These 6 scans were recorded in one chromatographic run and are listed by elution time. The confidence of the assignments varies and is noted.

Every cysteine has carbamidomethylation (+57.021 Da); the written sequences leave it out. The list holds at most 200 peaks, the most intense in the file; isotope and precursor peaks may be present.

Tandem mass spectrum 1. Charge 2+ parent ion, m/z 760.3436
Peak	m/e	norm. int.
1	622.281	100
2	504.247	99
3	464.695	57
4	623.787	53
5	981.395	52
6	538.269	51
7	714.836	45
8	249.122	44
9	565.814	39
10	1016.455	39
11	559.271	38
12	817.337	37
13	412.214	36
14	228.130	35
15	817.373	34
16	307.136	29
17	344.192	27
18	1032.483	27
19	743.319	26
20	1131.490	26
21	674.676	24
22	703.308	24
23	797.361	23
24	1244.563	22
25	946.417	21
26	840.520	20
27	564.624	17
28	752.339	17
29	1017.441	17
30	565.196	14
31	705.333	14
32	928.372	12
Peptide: FQIN[+0.9840]AQNCVHCK
ID confidence: favoured, 65%
Annotation: 504.25 is b4, 464.70 is y7-17(2+), 1016.46 is y8, 817.34 is y6, 817.37 is b7, 1131.49 is y9, 703.31 is y5, 1244.56 is y10, 928.37 is y7-17

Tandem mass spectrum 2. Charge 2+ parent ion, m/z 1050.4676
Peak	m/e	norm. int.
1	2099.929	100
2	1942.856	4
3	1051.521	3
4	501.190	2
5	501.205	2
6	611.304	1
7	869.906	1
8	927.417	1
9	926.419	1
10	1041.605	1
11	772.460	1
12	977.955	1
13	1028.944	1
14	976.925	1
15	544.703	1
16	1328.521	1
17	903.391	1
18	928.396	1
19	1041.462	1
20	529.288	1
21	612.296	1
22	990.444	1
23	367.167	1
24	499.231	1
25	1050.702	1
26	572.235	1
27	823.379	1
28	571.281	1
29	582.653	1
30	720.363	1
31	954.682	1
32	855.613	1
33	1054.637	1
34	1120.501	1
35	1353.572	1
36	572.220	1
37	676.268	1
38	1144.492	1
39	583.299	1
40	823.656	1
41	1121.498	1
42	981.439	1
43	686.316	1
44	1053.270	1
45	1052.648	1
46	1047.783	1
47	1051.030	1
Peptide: TGHAMLHTMYGQSLAHDTE
ID confidence: uncertain, 60%
Annotation: 2099.93 is precursor, 501.19 is y4, 611.30 is b6, 926.42 is b17(2+), 976.93 is b18(2+), 1041.46 is precursor-18(2+), 367.17 is b4, 572.24 is y5, 1120.50 is y10, 583.30 is a6, 1121.50 is y10+i

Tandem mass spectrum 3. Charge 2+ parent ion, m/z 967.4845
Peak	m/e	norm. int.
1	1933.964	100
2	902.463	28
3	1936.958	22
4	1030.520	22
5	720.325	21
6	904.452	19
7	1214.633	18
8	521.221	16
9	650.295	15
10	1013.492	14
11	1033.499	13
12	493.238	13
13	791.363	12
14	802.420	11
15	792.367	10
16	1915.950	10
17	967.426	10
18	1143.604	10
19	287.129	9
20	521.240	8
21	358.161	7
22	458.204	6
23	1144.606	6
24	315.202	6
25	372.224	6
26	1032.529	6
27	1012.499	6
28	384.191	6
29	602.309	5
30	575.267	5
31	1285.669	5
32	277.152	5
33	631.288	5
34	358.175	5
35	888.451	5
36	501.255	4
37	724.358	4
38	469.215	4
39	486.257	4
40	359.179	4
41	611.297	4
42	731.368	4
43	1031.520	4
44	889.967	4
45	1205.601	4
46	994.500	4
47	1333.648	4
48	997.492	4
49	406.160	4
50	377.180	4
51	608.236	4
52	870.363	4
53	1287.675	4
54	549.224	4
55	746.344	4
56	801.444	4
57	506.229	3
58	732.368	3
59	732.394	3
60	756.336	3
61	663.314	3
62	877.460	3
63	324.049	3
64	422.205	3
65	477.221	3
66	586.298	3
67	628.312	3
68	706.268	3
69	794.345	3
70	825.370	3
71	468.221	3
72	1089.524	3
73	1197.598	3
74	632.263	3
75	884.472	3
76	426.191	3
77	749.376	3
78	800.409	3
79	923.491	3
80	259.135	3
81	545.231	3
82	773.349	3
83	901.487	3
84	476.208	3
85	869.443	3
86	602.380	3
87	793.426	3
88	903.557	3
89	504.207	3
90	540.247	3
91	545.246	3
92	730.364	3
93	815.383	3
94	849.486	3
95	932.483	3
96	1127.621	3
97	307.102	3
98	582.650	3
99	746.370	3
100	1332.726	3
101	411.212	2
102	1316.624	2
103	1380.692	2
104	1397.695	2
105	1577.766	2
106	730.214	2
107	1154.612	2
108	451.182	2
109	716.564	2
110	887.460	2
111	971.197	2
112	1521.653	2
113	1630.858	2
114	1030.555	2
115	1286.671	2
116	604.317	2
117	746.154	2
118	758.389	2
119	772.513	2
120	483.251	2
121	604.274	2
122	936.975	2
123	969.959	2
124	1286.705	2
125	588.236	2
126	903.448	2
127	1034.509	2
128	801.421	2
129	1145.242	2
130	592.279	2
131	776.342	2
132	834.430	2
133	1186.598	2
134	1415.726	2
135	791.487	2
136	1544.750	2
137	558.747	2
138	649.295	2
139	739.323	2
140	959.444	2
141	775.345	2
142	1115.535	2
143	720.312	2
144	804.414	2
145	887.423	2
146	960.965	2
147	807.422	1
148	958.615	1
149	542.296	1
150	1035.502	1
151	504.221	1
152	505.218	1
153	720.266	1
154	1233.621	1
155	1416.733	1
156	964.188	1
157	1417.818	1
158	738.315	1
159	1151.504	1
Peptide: ASQAYQAALQTAQTQ[+0.9840]GPAK
ID confidence: probable, 85%
Other candidates: ASQAYQAALQTAQ[+0.9840]TQGPAK (outside chance, 15%)
Modified residues: deamidation on Q15; Monoisotopic mass: 1932.9541 Da; Error: +0.2 ppm; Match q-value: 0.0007; Order not fixed by the main ion series: A1-S2, T11-A12, T14-Q15, P17-K19
Annotation, taking the likeliest candidate: 1933.96 is precursor, 902.46 is y9, 1030.52 is y10, 720.33 is b7, 904.45 is b9, 1214.63 is y12, 1013.49 is y10-17, 493.24 is a5, 791.36 is b8, 792.37 is b8+i, 1143.60 is y11, 287.13 is b3, 521.24 is b5, 1144.61 is y11+i, 315.20 is y3, 372.22 is y4, 1032.53 is b10, 1012.50 is y10-18, 602.31 is y6, 1285.67 is y13, 631.29 is b6-18, 358.18 is b4, 888.45 is y17(2+), 1031.52 is y10+i, 1197.60 is y12-17, 632.26 is b6-17, 259.14 is a3, 773.35 is b8-18, 504.21 is b5-17, 730.36 is y7, 1286.67 is y13+i, 1186.60 is b12-18, 1544.75 is b15-18, 649.30 is b6, 1115.54 is b11-18, 887.42 is b9-17

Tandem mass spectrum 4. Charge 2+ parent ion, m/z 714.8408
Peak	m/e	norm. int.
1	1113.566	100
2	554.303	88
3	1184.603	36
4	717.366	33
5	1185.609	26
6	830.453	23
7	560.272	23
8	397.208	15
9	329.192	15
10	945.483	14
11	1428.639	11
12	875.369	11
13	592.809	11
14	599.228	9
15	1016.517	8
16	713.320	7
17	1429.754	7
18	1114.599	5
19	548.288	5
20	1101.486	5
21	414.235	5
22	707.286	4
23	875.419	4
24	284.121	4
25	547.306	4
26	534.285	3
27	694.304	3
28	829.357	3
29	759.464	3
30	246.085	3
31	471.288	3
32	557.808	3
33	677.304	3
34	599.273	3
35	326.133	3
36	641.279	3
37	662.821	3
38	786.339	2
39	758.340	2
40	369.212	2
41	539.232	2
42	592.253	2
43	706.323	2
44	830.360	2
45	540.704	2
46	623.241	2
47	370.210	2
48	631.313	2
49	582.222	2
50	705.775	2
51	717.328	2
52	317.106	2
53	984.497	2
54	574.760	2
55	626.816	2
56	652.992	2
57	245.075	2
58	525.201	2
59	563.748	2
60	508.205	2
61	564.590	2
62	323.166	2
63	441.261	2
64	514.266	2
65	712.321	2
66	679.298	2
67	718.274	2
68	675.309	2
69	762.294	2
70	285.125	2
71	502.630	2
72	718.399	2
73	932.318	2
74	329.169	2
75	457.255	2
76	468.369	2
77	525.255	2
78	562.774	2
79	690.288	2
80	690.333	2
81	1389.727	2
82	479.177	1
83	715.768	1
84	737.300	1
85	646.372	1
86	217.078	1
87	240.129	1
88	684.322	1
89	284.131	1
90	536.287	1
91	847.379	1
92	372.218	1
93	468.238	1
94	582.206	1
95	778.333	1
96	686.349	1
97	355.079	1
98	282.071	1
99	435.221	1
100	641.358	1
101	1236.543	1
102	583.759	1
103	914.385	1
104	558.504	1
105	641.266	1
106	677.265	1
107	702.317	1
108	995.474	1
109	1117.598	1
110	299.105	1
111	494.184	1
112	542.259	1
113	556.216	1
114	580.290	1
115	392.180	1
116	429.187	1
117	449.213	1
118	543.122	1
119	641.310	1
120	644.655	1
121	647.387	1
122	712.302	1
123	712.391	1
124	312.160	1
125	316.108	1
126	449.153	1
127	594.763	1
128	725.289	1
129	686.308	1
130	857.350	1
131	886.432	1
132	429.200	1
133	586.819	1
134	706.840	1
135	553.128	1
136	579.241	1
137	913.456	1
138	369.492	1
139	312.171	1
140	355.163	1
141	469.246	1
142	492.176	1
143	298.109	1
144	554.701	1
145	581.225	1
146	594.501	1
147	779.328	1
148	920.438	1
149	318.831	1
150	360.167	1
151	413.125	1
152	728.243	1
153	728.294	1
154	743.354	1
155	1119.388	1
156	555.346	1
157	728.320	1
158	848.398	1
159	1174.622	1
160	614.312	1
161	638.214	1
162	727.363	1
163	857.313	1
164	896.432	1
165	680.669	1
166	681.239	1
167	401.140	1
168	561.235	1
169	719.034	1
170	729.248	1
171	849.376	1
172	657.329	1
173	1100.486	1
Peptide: DEAPADLYPGAPGR
ID confidence: secure, 99%
Modified residues: none; Monoisotopic mass: 1427.6681 Da; Error: -0.7 ppm; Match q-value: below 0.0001; Order not fixed by the main ion series: G10-A11, P12-R14
Annotation: 1113.57 is y11, 554.30 is y6, 1184.60 is y12, 717.37 is y7, 1185.61 is y12+i, 830.45 is y8, 560.27 is int. PADLY, 397.21 is int. PADL, 329.19 is y3, 945.48 is y9, 875.37 is b8, 592.81 is y12(2+), 599.23 is b6, 1016.52 is y10, 548.29 is y11-18(2+), 694.30 is b7-18, 706.32 is precursor-17(2+), 245.08 is b2, 712.32 is b7, 457.26 is y5, 217.08 is a2, 684.32 is a7, 847.38 is a8, 1236.54 is b13-18, 392.18 is int. DLY, 316.11 is b3, 857.35 is b8-18, 312.17 is y3-17, 355.16 is int. APAD, 581.23 is b6-18, 657.33 is y13(2+), 1100.49 is b11

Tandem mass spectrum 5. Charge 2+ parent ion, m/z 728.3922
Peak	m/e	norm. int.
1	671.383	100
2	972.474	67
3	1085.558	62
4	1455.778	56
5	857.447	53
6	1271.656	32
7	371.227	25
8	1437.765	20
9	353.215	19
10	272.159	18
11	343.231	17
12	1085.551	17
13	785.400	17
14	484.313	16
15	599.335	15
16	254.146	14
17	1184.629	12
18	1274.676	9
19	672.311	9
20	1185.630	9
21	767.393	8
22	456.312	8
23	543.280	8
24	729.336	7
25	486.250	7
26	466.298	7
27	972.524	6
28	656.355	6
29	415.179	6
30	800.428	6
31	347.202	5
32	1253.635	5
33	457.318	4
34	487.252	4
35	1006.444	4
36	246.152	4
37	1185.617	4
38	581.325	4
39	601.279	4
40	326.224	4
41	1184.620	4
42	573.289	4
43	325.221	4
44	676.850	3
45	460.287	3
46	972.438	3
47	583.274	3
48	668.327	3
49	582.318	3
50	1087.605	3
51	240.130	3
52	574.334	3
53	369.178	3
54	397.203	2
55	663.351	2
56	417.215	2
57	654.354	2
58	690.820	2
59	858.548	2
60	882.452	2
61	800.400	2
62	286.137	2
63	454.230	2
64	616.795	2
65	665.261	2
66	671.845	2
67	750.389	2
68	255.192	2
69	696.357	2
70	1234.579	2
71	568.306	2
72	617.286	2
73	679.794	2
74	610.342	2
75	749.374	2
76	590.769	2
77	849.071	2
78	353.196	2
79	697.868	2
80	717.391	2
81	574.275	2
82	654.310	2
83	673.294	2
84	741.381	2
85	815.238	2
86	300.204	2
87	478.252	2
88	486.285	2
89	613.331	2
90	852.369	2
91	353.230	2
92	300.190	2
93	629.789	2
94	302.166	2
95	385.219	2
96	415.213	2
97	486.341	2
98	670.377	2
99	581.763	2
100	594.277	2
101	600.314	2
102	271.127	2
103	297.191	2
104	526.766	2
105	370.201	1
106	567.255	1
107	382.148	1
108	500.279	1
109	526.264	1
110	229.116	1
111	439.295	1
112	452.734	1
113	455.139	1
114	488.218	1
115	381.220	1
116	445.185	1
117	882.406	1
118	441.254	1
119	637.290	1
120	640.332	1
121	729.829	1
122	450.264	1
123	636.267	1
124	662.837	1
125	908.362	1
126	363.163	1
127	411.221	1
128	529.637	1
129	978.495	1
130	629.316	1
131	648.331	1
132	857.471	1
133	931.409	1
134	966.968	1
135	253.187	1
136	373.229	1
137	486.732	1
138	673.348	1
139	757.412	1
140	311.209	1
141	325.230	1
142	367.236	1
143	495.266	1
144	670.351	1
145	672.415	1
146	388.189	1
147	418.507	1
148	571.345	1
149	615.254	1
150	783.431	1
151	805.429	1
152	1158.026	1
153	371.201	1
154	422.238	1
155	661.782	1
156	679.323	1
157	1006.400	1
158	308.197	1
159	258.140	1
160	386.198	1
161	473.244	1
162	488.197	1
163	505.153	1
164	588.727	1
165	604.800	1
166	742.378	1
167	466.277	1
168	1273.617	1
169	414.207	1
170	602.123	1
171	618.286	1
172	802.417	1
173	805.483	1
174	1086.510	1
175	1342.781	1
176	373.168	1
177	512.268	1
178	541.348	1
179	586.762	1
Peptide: IASVLDGEPNLTAR
ID confidence: secure, 99%
Modified residues: none; Monoisotopic mass: 1454.7729 Da; Error: -2.1 ppm; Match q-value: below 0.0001; Order not fixed by the main ion series: A13-R14
Annotation: 671.38 is y6, 972.47 is y9, 1085.56 is y10, 1455.78 is precursor, 857.45 is y8, 1271.66 is y12, 371.23 is b4, 353.22 is b4-18, 272.16 is b3, 343.23 is a4, 785.40 is b8, 484.31 is b5, 599.34 is b6, 254.15 is b3-18, 1184.63 is y11, 1185.63 is y11+i, 767.39 is b8-18, 543.28 is y10(2+), 466.30 is b5-18, 656.36 is b7, 415.18 is int. LDGE, 800.43 is y7, 347.20 is y3, 1253.64 is y12-18, 246.15 is y2, 581.33 is b6-18, 460.29 is y4, 574.33 is y5, 654.35 is y6-17, 882.45 is b9, 286.14 is int. LDG, 454.23 is int. EPNL, 671.85 is y13(2+), 300.19 is int. SVL, 229.12 is int. LD, 662.84 is y13-18(2+), 978.50 is b10-18, 486.73 is y9(2+), 571.35 is a6

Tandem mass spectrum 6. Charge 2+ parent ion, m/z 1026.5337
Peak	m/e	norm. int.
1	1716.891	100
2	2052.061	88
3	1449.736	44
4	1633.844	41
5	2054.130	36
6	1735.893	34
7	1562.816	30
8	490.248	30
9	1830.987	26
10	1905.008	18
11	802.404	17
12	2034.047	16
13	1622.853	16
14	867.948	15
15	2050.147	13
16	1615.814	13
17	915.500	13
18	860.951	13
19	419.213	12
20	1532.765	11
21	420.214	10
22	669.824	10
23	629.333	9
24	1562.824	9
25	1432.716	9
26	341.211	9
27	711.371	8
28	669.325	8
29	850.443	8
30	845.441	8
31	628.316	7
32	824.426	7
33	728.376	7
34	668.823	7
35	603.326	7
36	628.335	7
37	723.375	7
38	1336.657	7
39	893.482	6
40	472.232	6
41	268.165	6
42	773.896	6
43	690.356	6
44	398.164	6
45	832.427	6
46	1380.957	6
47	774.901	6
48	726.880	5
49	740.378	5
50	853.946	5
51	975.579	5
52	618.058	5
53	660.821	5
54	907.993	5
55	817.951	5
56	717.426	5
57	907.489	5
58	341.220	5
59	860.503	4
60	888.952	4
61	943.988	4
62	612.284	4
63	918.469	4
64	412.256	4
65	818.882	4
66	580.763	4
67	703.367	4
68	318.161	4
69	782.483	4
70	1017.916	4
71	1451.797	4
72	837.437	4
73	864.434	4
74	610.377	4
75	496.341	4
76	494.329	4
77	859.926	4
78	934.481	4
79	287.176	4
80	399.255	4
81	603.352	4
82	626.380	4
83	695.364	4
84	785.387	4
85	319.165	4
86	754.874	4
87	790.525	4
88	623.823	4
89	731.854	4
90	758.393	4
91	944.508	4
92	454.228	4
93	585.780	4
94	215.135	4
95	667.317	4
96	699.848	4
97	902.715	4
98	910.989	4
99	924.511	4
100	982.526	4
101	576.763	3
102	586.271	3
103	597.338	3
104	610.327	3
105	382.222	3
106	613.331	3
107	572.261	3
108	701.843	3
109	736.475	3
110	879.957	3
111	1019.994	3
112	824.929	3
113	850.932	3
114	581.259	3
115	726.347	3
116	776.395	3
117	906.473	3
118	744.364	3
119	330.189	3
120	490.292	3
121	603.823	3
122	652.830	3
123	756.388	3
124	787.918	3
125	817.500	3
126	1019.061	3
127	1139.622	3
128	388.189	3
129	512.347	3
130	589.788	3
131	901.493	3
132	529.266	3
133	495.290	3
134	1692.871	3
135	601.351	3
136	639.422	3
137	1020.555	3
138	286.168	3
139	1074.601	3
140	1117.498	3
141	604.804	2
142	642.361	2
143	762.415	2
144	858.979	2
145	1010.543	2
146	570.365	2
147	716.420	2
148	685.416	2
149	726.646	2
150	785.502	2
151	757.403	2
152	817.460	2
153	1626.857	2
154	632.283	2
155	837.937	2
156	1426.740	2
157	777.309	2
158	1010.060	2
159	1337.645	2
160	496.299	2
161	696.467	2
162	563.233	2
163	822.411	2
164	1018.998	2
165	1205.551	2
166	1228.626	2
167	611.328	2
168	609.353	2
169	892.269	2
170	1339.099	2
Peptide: LAGGETVQDHLTNLIATIGE
ID confidence: favoured, 70%
Annotation: 1716.89 is b17-18, 2052.06 is precursor, 1449.74 is b14, 1633.84 is b16, 1735.89 is y16-18, 1562.82 is b15, 490.25 is y5, 1830.99 is b18-17, 1905.01 is b19, 867.95 is b17(2+), 1615.81 is b16-18, 915.50 is b18-18(2+), 419.21 is y4, 669.82 is b13(2+)+2i, 1432.72 is b14-17, 669.33 is b13(2+)+i, 668.82 is b13(2+), 603.33 is y6, 628.34 is b7, 1336.66 is b13, 472.23 is y5-18, 341.22 is int. NLI, 943.99 is b19-18(2+), 412.26 is int. NLIA, 318.16 is y3, 934.48 is y18(2+), 944.51 is b19-17(2+), 924.51 is b18(2+), 610.33 is b7-18, 756.39 is b8, 529.27 is b6, 762.42 is y14(2+), 716.42 is y7, 611.33 is b7-18+i

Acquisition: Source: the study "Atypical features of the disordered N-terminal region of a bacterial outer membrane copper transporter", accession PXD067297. Sample origin: Caulobacter vibrioides NA1000. Conditions of this sample: strain: NA1000; medium: PYE. Proteins were proteolysed with trypsin. The instrument was timsTOF Pro.